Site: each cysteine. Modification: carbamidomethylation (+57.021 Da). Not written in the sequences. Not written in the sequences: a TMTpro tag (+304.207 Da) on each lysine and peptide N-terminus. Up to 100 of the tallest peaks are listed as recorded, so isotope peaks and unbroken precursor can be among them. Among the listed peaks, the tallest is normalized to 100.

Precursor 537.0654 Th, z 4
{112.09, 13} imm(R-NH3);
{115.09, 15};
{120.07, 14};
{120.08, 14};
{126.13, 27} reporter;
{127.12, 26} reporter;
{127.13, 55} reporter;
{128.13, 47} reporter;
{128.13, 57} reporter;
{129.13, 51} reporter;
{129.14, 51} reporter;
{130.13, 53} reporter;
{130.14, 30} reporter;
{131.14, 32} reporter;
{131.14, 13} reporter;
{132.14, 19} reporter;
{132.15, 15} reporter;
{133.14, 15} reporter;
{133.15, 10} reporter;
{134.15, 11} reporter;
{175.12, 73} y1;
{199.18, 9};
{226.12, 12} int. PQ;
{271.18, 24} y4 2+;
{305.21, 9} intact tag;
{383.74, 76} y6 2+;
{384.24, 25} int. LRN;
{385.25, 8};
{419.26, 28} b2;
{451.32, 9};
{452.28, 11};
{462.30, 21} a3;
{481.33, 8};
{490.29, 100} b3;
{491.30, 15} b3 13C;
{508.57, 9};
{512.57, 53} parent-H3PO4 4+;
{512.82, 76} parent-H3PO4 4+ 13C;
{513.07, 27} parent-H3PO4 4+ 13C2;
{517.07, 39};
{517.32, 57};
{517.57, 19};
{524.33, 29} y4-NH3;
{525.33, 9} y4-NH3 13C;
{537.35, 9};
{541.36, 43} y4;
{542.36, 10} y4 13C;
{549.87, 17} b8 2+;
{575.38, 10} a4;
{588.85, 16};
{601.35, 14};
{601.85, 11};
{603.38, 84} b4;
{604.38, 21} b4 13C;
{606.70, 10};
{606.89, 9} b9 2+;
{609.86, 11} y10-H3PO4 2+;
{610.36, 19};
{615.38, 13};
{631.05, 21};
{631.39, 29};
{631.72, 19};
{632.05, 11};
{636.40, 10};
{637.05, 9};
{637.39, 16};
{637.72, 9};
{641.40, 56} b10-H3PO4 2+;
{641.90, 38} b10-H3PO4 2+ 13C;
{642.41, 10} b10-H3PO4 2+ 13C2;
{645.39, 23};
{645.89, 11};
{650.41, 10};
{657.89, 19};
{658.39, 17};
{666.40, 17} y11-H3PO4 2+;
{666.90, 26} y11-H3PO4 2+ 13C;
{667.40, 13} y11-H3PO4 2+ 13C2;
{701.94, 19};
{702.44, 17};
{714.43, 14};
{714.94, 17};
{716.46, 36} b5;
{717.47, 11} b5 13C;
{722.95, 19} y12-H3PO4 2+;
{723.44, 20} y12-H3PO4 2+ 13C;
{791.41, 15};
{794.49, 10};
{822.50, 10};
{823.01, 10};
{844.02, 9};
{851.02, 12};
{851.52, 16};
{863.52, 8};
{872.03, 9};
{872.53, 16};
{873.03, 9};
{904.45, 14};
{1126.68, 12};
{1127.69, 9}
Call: GGALLLLRNS(ph)PQPLRR [almost certain, 99%]
Modified residues: phosphorylation on S10
Molecular formula: C85[13C]7H163N28[15N]2O26P
Theoretical neutral mass: 2144.2268 Da
Mass error: +2.7 ppm
Share of listed intensity explained: 68%
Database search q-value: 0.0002
From protein: Isoform 2 of Serine/threonine-protein kinase TAO2 (TAOK2, Q9UL54-2)
Residues: 993-1008
Order taken from the database: G1-G2, L6-R8, P11-Q12, P13-R15

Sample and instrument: Sample source (organism): Homo sapiens. Recorded for this sample: strain: HEC-50B; material: cells; time: 12 days culture; extract: phosphopeptides (Fe-NTA enrichment); mixed conditions: wild type and MAPK14 knockout, 2D monolayer and 3D spheroid; fraction: 1. Proteins were proteolysed with trypsin. Tandem mass spectra were obtained on Orbitrap Exploris 480 by means of HCD fragmentation.